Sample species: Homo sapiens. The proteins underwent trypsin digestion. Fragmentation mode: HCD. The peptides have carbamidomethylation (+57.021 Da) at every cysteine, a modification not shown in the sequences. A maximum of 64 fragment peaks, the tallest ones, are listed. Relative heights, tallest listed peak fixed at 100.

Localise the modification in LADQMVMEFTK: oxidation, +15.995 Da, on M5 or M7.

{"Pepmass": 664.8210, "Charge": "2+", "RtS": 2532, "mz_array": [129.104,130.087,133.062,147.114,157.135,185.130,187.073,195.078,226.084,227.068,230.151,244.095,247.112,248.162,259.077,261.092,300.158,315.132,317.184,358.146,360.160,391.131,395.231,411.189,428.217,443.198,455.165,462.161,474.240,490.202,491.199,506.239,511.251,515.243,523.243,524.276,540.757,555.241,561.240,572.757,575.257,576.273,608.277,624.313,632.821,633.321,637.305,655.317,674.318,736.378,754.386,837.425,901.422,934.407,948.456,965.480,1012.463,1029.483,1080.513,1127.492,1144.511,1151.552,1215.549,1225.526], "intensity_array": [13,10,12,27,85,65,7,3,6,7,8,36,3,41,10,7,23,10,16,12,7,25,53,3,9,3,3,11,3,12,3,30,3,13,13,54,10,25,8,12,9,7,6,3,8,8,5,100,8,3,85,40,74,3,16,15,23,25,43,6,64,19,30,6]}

The site of modification is M5; the peptide is LADQM[+15.9949]VMEFTK. Looking at b(5) at 575.257, y(5) at 655.317 and y(6) at 754.386, the match is with M5, not with M7.

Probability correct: 99%
Fragment ions: [(129.104, "y(1)-H2O"), (130.087, "y(1)-NH3"), (147.114, "y(1)"), (157.135, "a(2)"), (185.130, "b(2)"), (187.073, "int. AD"), (230.151, "y(2)-H2O"), (244.095, "int. DQ"), (247.112, "int. M[+15.9949]V"), (248.162, "y(2)"), (261.092, "int. ME"), (300.158, "b(3)"), (315.132, "int. ADQ"), (360.160, "int. VME"), (391.131, "int. DQM[+15.9949]"), (395.231, "y(3)"), (411.189, "b(4)-NH3"), (428.217, "b(4)"), (490.202, "int. DQM[+15.9949]V"), (506.239, "y(8)-H2O++"), (511.251, "b(5)-CH4SO"), (515.243, "y(8)++"), (524.276, "y(4)"), (540.757, "y(9)-CH4SO++"), (572.757, "y(9)++"), (575.257, "b(5)"), (608.277, "y(10)++"), (632.821, "parent-CH4SO++"), (633.321, "parent-CH4SO++ 13C"), (637.305, "y(5)-H2O"), (655.317, "y(5)"), (674.318, "b(6)"), (736.378, "y(6)-H2O"), (754.386, "y(6)"), (837.425, "y(7)-CH4SO"), (901.422, "y(7)"), (934.407, "b(8)"), (965.480, "y(8)-CH4SO"), (1012.463, "y(8)-NH3"), (1029.483, "y(8)"), (1080.513, "y(9)-CH4SO"), (1127.492, "y(9)-NH3"), (1144.511, "y(9)"), (1151.552, "y(10)-CH4SO"), (1215.549, "y(10)")]